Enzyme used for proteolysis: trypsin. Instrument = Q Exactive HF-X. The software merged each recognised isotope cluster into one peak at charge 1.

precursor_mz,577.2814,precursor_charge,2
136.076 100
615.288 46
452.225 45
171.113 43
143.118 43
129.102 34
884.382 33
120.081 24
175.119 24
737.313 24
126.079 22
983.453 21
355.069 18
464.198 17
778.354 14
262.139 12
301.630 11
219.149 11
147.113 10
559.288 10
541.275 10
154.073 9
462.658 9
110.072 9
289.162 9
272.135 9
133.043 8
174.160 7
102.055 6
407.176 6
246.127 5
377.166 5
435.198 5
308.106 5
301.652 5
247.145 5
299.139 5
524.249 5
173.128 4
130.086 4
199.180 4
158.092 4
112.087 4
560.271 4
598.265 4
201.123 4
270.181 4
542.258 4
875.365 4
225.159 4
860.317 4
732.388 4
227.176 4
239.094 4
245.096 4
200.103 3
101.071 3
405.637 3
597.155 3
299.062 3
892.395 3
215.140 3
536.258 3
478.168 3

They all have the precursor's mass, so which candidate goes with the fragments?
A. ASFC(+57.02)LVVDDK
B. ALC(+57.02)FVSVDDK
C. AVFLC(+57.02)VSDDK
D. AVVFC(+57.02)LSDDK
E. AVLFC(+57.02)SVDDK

It's D: AVVFC(+57.02)LSDDK. Totals of matched b and y ions: 3 for A, 3 for B, 6 for C, 9 for D and 5 for E.

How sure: 0.99
Peak assignments:
ion	m/z
imm(F)	120.081
y1-H2O	129.102
y1-NH3	130.086
imm(C(cam))	133.043
a2	143.118
y1	147.113
b2	171.113
y2	262.139
b3	270.181
y3	377.166
int(VFC(+57.02))	407.176
y4	464.198
y6	737.313
y7	884.382
y8	983.453